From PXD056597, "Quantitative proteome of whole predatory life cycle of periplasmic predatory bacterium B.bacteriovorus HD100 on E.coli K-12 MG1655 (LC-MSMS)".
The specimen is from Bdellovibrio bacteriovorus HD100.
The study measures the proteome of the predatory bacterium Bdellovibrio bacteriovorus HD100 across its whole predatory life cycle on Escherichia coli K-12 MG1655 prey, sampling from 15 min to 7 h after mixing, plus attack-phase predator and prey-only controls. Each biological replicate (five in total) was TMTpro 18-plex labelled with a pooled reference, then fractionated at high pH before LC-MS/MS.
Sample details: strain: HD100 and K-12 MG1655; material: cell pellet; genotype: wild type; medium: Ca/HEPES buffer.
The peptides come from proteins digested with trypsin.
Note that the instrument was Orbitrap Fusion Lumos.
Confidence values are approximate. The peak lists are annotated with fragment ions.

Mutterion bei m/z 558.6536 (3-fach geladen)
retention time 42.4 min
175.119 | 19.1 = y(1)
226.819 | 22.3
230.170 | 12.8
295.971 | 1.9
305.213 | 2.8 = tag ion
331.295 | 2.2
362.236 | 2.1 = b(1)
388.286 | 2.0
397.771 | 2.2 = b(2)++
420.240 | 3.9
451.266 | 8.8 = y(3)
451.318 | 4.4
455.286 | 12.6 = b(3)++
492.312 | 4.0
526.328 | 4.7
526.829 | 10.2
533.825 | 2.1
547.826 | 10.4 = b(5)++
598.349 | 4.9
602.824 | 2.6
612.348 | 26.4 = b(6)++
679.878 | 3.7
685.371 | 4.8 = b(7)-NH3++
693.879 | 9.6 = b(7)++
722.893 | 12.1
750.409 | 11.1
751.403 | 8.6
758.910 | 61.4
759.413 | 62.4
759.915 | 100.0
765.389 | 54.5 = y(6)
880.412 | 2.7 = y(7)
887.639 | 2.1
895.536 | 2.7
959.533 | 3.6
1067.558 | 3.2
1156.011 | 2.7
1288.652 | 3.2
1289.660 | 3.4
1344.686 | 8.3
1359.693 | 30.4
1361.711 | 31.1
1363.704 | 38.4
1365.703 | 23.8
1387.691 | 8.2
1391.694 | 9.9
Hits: {"(tmtpro)-GK(tmtpro)DGQEYLR": "99%"}
Chemical formula: C61[13C]14H122N16[15N]4O22; Theoretical neutral mass: 1672.9394 Da; Backbone bonds with an ion: 7 of 8; Protein: Putative periplasmic protein YcbB (ycbB, Q6MNQ8); Residues: 384-392; Precursor neutral mass: 1672.939 Da